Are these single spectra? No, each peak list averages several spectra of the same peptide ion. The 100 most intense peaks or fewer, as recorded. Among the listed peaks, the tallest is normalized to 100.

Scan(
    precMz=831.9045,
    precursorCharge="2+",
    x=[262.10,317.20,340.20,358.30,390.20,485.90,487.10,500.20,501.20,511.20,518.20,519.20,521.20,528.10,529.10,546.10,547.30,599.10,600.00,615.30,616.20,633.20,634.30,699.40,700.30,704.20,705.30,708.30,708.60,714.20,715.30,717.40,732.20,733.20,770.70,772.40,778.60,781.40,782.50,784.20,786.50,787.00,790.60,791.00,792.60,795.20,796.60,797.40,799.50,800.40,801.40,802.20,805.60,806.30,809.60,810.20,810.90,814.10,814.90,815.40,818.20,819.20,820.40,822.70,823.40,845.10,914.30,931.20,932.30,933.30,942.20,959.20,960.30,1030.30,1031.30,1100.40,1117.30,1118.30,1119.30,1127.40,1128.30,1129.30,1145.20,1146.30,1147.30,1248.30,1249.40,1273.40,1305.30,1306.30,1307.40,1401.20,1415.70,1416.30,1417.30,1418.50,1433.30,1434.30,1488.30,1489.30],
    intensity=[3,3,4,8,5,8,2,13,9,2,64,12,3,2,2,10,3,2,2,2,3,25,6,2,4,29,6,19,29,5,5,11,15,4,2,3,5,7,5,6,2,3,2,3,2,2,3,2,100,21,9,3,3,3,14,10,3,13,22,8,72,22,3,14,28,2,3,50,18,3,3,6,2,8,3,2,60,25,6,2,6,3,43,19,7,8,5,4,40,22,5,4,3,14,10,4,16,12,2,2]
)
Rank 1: TKQGMWLNADQQSR (0.99)
Theoretical neutral mass: 1661.7944 Da
Share of listed intensity explained: 63%
Organism: Escherichia coli
Ion assignments: 262.10 [y2], 390.20 [y3], 500.20 [y4-H2O], 518.20 [y4], 519.20 [y4 13C], 528.10 [b5-H2O], 529.10 [b5-NH3], 546.10 [b5], 633.20 [y5], 634.30 [y5 13C], 704.20 [y6 or a6], 708.30 [y12-H2O^2], 714.20 [b6-H2O], 717.40 [y12^2], 732.20 [b6], 733.20 [b6 13C], 818.20 [y7], 819.20 [y7 13C], 822.70 [prec-H2O^2], 845.10 [b7], 914.30 [y8-NH3], 931.20 [y8], 932.30 [y8 13C], 942.20 [b8-NH3], 959.20 [b8], 960.30 [b8 13C], 1030.30 [b9], 1031.30 [b9 13C], 1100.40 [y9-NH3], 1117.30 [y9], 1118.30 [y9 13C], 1127.40 [b10-H2O], 1128.30 [b10-NH3], 1129.30 [b10-NH3 13C], 1145.20 [b10], 1146.30 [b10 13C], 1248.30 [y10], 1249.40 [y10 13C], 1273.40 [b11], 1305.30 [y11], 1306.30 [y11 13C], 1416.30 [y12-NH3], 1417.30 [y12-NH3 13C], 1433.30 [y12], 1434.30 [y12 13C]

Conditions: Sample from Escherichia coli. Peptide fragmentation: CID. Fragment m/z values are accurate only to about 0.5.